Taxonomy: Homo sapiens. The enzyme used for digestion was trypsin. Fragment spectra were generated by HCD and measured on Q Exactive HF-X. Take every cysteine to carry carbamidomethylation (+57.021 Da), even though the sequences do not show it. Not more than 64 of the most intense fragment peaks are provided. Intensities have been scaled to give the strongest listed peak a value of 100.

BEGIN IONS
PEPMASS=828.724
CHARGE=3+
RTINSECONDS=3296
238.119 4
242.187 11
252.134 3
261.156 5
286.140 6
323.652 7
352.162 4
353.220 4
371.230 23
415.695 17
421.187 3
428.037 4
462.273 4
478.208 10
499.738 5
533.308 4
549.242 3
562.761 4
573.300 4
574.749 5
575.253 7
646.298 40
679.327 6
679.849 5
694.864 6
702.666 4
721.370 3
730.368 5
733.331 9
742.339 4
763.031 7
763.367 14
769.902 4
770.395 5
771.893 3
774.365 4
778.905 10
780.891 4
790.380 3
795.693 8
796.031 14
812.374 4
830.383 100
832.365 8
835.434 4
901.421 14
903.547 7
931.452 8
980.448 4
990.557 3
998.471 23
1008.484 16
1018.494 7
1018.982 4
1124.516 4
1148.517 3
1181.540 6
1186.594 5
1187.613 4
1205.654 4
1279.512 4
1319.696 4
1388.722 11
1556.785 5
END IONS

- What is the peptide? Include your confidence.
  LKEPGPPLASSQGGS(+79.97)PAPSPAGCGGK
Certainty: confident
Next best: nothing close

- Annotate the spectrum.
  261.156,y3
421.187,y4
478.208,y5
549.242,y6
646.298,y7
323.652,y7++
733.331,y8
830.383,y9
415.695,y9++
901.421,y10
998.471,y11
499.738,y11++
1279.512,y14
242.187,b2
371.230,b3
990.557,b10
1205.654,b12
1319.696,b14
812.374,y9-H2O
1124.516,y13-H3PO4
562.761,y13-H3PO4++
1181.540,y14-H3PO4
742.339,y17-H3PO4++
931.452,y21-H3PO4++
1008.484,y23-H3PO4++
353.220,b3-H2O
1388.722,b15-H3PO4
694.864,b15-H3PO4++
778.905,b17-H3PO4++
252.134,internal PGP
462.273,internal PGPPL
533.308,internal PGPPLA